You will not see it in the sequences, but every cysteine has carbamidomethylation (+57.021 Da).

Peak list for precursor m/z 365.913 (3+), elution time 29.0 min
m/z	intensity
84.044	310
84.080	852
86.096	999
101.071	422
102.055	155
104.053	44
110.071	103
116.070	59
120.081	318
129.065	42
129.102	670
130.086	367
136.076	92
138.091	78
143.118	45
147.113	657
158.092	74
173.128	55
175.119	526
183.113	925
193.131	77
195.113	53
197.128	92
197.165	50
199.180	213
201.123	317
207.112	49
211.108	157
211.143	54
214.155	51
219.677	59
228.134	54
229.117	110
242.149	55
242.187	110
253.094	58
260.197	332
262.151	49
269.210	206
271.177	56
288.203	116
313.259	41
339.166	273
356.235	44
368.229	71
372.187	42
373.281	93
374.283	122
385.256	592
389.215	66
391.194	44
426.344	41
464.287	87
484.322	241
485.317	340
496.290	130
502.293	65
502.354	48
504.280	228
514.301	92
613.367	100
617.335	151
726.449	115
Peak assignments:
Imm-E-H2O: 84.044
Imm-K-NH3: 84.080
Imm-L/I: 86.096
Imm-E: 102.055
y1-NH3+: 158.092
y1+: 175.119
y3++: 193.131
b2+: 242.187
y2-NH3+: 271.177
y2+: 288.203
y3-NH3+: 368.229
y3+: 385.256
y8++: 484.322
y4-H2O+: 496.290
y4+: 514.301
y5+: 613.367
y6+: 726.449
Match: KLKLVEPLR
Confidence: 99%
Theoretical neutral mass: 1094.7176 Da; Share of listed intensity explained: 38%; Bond coverage: 8 of 8; Order not fixed by the main ion series: none

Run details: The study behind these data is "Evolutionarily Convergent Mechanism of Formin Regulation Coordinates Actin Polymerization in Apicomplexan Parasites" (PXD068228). The sample analysed here came from Toxoplasma gondii ME49. Sample details: strain: ME49; extract: in-gel tryptic digest. Protease: trypsin. Data were collected on Orbitrap Eclipse.